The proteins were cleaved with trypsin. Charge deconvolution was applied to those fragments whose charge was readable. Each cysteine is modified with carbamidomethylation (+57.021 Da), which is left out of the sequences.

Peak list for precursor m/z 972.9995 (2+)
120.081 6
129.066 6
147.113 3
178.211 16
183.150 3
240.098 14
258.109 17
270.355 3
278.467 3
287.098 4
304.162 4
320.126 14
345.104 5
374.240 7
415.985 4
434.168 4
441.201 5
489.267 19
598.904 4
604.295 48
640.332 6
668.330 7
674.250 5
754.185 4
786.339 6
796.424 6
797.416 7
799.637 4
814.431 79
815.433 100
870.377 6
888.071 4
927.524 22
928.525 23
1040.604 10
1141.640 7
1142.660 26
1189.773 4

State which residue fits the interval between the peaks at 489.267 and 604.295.
Subtraction gives 115.028, which matches the residue mass of asparagine (N) with deamidation (115.027).

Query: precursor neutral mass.
First m/z − 1.00728, then × 2: 1943.984 Da.

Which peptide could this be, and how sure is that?
EQFGDNLTLLPLN(deam)DNIK
Confidence: near certain, 98%

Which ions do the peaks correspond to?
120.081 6 F immonium
129.066 6 n/a
147.113 3 y(1)
178.211 16 n/a
183.150 3 n/a
240.098 14 b(2)-H2O
258.109 17 b(2)
270.355 3 n/a
278.467 3 n/a
287.098 4 internal GDN
304.162 4 n/a
320.126 14 internal FGD
345.104 5 internal N(deam)DN
374.240 7 y(3)
415.985 4 n/a
434.168 4 internal FGDN
441.201 5 internal PLN(deam)D
489.267 19 y(4)
598.904 4 n/a
604.295 48 y(5)
640.332 6 n/a
668.330 7 internal PLN(deam)DNI
674.250 5 b(6)-NH3
754.185 4 n/a
786.339 6 b(7)-H2O
796.424 6 y(7)-H2O
797.416 7 n/a
799.637 4 n/a
814.431 79 y(7)
815.433 100 n/a
870.377 6 n/a
888.071 4 n/a
927.524 22 y(8)
928.525 23 y(8) 13C
1040.604 10 y(9)
1141.640 7 y(10)
1142.660 26 n/a
1189.773 4 n/a

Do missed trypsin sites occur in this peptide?
No missed sites.

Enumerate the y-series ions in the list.
y1, y3, y4, y5, y7, y8, y9 and y10.